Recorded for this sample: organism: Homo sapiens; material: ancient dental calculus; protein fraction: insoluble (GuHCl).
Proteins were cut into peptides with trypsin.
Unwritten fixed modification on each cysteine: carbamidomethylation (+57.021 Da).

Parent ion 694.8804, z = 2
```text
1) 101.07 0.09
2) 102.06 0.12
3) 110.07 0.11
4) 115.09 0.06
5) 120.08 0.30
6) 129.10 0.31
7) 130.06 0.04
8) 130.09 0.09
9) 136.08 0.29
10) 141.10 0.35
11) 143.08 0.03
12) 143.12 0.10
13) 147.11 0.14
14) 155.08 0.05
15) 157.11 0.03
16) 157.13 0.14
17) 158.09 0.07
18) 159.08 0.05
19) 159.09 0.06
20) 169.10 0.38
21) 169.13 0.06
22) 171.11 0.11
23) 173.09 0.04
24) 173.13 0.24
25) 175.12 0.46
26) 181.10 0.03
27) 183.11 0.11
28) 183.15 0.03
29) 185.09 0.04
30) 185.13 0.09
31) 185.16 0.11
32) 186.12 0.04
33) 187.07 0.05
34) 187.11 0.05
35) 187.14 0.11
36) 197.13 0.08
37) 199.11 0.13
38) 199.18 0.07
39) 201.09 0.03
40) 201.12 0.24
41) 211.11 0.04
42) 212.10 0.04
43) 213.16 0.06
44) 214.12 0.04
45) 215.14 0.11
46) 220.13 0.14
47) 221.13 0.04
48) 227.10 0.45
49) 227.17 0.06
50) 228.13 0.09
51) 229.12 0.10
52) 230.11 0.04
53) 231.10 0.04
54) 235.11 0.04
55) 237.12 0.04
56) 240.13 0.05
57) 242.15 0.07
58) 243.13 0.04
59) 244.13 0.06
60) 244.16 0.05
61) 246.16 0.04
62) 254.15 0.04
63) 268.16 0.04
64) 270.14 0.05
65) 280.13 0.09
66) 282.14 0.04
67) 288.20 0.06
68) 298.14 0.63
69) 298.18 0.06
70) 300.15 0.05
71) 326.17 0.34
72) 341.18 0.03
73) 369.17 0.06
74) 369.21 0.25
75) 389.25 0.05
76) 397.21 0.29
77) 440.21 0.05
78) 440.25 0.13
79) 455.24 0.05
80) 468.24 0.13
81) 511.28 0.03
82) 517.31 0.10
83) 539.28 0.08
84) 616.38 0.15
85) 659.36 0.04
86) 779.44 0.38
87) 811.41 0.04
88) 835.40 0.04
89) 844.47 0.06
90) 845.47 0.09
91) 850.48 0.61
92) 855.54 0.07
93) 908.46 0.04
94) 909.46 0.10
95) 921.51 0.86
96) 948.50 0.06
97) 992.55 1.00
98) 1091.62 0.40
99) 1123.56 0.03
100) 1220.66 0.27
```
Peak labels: 175.12 is y1 +R | 288.20 is y2 +L | 389.25 is y3 +T | 517.31 is y4 +Q | 616.38 is y5 +V | 779.44 is y6 +Y | 850.48 is y7 +A | 921.51 is y8 +A | 992.55 is y9 +A | 1091.62 is y10 +V | 1220.66 is y11 +E | 659.36 is y12^2 +P | 169.10 is b2 +AP | 298.14 is b3 +E | 397.21 is b4 +V | 468.24 is b5 +A | 539.28 is b6 +A | 157.11 is y1-18 | 158.09 is y1-17 | 280.13 is b3-18 | 141.10 is a2 | 270.14 is a3 | 369.21 is a4 | 440.25 is a5 | 511.28 is a6 | 115.09 is internal-AA-28 | 143.08 is internal-AA | 143.12 is internal-VA-28 | 171.11 is internal-VA | 187.14 is internal-TL-28 | 197.13 is internal-TL-18 | 199.11 is internal-PE-28 | 201.12 is internal-EV-28 | 211.11 is internal-EV-18 | 212.10 is internal-QT-18 | 214.12 is internal-AAA | 215.14 is internal-TL | 227.10 is internal-PE | 228.13 is internal-VQ | 229.12 is internal-EV | 230.11 is internal-QT | 235.11 is internal-AY | 242.15 is internal-VAA | 282.14 is internal-EVA-18 | 300.15 is internal-EVA | 326.17 is internal-PEV | 101.07 is immonium Q | 102.06 is immonium E | 136.08 is immonium Y
Potential peptides:
* APEVAAAYVQTLR (99%)
Chemical formula: C62H101N17O19; Calculated monoisotopic mass: 1387.7460 Da; Share of listed intensity explained: 72%; Bond coverage: 12 of 12; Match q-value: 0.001; Order taken from the database: none